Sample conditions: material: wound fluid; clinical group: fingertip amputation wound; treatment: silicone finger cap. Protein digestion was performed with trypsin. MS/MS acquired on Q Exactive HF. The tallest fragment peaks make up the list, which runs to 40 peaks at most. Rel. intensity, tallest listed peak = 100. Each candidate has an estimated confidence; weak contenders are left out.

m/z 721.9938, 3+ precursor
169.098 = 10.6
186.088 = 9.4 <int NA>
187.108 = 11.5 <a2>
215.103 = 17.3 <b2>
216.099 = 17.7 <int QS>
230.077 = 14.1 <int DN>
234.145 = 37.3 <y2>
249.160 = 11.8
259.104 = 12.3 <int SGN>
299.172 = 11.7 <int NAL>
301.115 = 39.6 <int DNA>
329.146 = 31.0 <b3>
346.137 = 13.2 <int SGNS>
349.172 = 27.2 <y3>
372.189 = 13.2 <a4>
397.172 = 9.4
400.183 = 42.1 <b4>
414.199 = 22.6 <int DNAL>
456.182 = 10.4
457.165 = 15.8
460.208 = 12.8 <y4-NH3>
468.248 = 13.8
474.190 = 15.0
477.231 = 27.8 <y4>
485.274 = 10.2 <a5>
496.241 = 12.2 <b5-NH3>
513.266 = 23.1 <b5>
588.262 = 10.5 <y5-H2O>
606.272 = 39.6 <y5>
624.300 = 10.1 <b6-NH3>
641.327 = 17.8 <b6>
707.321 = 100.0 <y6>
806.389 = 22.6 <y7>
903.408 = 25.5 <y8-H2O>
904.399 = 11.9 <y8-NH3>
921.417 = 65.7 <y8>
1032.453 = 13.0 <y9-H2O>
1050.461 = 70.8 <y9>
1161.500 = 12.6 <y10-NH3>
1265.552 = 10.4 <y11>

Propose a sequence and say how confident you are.
VDNALQSGNSQES(+27.99)VTEQDSK (0.90)

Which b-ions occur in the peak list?
b2, b3, b4, b5 and b6.